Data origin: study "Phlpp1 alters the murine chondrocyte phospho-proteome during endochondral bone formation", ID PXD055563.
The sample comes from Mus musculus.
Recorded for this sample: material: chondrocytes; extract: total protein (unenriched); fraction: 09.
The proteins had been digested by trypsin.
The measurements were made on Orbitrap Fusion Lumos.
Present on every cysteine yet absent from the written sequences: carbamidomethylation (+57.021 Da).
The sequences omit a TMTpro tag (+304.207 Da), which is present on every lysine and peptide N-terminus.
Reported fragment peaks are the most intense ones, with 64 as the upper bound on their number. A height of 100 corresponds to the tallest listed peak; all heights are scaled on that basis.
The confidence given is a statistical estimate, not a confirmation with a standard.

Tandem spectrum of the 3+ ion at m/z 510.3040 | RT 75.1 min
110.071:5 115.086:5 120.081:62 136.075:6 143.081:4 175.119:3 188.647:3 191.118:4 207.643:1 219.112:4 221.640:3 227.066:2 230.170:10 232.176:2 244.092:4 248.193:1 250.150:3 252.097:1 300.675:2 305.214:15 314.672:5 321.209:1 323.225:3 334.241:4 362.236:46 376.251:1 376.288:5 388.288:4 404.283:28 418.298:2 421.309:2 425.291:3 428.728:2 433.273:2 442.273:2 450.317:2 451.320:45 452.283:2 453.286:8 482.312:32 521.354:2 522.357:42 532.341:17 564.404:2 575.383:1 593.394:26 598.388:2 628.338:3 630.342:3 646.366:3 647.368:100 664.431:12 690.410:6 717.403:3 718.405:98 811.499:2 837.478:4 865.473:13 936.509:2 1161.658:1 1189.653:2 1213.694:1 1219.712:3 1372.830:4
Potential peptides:
- VQDAFAAAK (almost certain, 99%)
PTMs: only the fixed ones
Molecular formula: C57[13C]14H115N13[15N]4O19
Theoretical neutral mass: 1527.8906 Da
Source protein: Large neutral amino acids transporter small subunit 1 (Slc7a5, Q9Z127)
Protein positions: 197-205
Residues whose order the peaks leave open: none
Matched peaks:
- y1, 451.320
- y2, 522.357
- y3, 593.394
- y4, 664.431
- y5, 811.499
- b1, 404.283
- b2, 532.341
- b3, 647.368
- b4, 718.405
- b5, 865.473
- b6, 936.509
- y3-H2O, 575.383
- b3-NH3, 630.342
- a1, 376.288
- a4, 690.410
- a5, 837.478
- int AA-CO, 115.086
- int AA, 143.081
- int AF-CO, 191.118
- int AF, 219.112
- int QD, 244.092
- imm(F), 120.081
- whole tag, 305.214